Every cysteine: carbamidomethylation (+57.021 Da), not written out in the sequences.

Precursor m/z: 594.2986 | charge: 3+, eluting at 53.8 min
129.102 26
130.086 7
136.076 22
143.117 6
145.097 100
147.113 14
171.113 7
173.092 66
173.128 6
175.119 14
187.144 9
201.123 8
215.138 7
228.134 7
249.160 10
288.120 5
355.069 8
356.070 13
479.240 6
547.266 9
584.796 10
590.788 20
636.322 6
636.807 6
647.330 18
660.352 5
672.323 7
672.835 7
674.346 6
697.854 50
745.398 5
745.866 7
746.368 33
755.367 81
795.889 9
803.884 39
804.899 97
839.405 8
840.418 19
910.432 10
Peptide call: TAVDTLSYNENEIRR [99%]
Mods: none | Chemical formula: C74H121N23O28 | Matched intensity: 77% | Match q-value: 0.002 | Residues whose order the peaks leave open: S7-R14
Peaks accounted for:
m/z 136.076: immonium Y
m/z 143.117: internal-AV-28
m/z 145.097: a2
m/z 171.113: internal-AV
m/z 173.092: b2
m/z 173.128: internal-LS-28
m/z 175.119: y1
m/z 187.144: internal-TL-28
m/z 201.123: internal-LS
m/z 215.138: internal-TL
m/z 590.788: y9^2
m/z 647.330: y10^2
m/z 697.854: y11^2
m/z 746.368: y12-18^2
m/z 755.367: y12^2
m/z 795.889: y13-18^2
m/z 803.884: b14^2
m/z 804.899: y13^2
m/z 840.418: y14^2

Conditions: Digested with trypsin.